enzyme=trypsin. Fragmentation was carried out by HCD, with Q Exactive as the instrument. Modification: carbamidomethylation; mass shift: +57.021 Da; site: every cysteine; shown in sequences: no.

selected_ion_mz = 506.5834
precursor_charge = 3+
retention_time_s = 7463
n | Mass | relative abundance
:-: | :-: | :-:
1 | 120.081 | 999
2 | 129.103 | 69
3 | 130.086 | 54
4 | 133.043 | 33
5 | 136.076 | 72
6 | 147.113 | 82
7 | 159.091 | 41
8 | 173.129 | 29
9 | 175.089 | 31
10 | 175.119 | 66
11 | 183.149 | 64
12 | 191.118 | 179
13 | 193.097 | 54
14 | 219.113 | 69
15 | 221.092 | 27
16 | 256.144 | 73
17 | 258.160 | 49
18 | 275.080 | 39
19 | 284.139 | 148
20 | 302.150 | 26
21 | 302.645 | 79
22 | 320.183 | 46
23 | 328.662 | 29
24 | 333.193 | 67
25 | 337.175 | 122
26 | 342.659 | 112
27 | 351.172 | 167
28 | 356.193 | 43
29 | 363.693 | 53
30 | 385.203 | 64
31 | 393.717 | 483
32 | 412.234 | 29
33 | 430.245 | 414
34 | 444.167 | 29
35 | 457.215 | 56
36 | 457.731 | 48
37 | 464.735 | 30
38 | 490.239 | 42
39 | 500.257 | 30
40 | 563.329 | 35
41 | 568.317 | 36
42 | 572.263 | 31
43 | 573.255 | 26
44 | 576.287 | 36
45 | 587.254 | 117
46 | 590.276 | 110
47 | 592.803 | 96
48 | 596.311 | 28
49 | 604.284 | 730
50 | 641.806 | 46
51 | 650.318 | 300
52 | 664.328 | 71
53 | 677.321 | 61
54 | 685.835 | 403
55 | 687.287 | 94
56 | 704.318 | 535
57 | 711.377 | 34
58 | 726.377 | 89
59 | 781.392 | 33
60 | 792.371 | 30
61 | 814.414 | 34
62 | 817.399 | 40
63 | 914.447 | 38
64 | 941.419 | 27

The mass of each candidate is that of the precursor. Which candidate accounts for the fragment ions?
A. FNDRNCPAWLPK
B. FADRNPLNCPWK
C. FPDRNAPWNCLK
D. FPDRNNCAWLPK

B
Number of matched b and y ions: 2 for A, 18 for B, 4 for C and 2 for D.

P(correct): 99%
Peak identities: y1 147.113, y2 333.193, y3 430.245, y4 590.276, y5 704.318, y6 817.399, y7 914.447, y7^2 457.731, y9^2 592.803, y10^2 650.318, y11^2 685.835, b2 219.113, b4 490.239, b5 604.284, b5^2 302.645, b6^2 351.172, b7 814.414, b8^2 464.735, y1-H2O 129.103, y1-NH3 130.086, y3-H2O 412.234, y4-H2O 572.263, y4-NH3 573.255, y5-NH3 687.287, y10-NH3^2 641.806, b5-NH3 587.254, b6-NH3^2 342.659, a2 191.118, a5 576.287, internal PW-CO 256.144, internal NC 275.080, internal PW 284.139, internal CPW 444.167, internal ADRN 457.215, imm. F 120.081, imm. C(cam) 133.043, imm. W 159.091